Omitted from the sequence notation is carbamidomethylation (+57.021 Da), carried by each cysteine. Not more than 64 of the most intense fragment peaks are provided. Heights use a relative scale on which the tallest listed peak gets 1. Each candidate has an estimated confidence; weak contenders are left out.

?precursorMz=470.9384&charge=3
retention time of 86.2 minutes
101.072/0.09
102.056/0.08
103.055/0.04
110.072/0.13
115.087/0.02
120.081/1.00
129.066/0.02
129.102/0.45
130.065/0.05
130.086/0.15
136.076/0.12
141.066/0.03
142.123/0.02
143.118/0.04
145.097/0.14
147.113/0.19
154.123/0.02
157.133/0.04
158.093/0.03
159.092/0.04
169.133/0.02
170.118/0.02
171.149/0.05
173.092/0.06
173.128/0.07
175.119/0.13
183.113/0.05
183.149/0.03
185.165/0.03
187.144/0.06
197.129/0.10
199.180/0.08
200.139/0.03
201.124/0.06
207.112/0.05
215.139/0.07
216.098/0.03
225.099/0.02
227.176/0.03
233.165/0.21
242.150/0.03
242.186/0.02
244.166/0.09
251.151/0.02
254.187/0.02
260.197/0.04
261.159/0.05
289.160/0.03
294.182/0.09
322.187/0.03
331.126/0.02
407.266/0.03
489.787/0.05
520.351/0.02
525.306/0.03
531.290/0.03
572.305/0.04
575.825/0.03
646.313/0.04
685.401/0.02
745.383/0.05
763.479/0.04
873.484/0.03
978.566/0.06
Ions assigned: 101.072 Q immonium, 120.081 F immonium, 129.102 y1-H2O, 130.086 y1-NH3, 145.097 internal TA-CO, 147.113 y1, 173.092 internal TA, 187.144 internal LT-CO, 197.129 internal LT-H2O, 199.180 internal IL-CO, 215.139 internal LT, 216.098 internal SQ, 227.176 internal IL, 233.165 a2, 242.186 internal KI, 261.159 b2, 294.182 y2, 331.126 internal SQD, 407.266 y3, 489.787 y8^2+, 520.351 y4, 525.306 y9^2+, 575.825 y10^2+, 763.479 y6, 978.566 y8
ID: FLTASQDKILFK (prob. 99%)
Formula: C67H107N15O18
Monoisotopic mass: 1409.7919 Da
Mass error: +1.1 ppm
Protein: Mixed lineage kinase domain-like protein (MLKL, Q8NB16)
Location: 88-99
Measured neutral mass: 1409.793 Da

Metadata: Sample source (organism): Homo sapiens. Sample conditions: material: peripheral blood mononuclear cells; treatment: inflammatory stimulation plus dexamethasone; extract: nuclear proteins; method: Q Exactive LC-MS/MS. Peptides were produced with trypsin as the protease. Fragmented by HCD.